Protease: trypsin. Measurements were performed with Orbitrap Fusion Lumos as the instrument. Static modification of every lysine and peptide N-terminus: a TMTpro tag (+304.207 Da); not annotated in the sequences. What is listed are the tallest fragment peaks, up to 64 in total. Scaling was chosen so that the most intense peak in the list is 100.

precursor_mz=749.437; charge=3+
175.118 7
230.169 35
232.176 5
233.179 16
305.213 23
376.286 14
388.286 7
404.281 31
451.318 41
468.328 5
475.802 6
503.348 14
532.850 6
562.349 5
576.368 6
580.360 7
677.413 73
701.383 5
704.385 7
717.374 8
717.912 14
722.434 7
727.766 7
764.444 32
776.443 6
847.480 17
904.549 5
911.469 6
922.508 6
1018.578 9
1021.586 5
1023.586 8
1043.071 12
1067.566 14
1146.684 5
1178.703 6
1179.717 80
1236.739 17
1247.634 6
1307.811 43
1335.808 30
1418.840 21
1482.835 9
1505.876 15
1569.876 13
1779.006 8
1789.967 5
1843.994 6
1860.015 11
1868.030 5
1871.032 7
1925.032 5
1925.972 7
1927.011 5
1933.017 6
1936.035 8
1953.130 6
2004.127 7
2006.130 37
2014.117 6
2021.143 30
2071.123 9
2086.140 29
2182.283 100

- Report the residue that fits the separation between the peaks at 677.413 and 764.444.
  Gap of 87.031 observed, consistent with residue mass 87.032 for serine (S).

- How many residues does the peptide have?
  Residue count: 12.

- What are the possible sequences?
  VVKEDGVM(ox)SPEK
Probability correct: 99%
Close rivals: nothing close

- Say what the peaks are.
  b5+ 1179.717
y3+ 677.413
a7+ 1307.811
y1+ 451.318
y4+ 764.444
b1+ 404.281
b7+ 1335.808
tag ion 305.213
b8-CH4SO+ 1418.840
b6+ 1236.739
y5-CH4SO+ 847.480
b9-CH4SO+ 1505.876
y7+ 1067.566
a1+ 376.286
b2+ 503.348
b9+ 1569.876
b8+ 1482.835
y11-CH4SO+ 1779.006
y2+ 580.360
b9-H2O++ 776.443
y9-CH4SO+ 1247.634
b4++ 532.850
b3++ 468.328
y2-H2O+ 562.349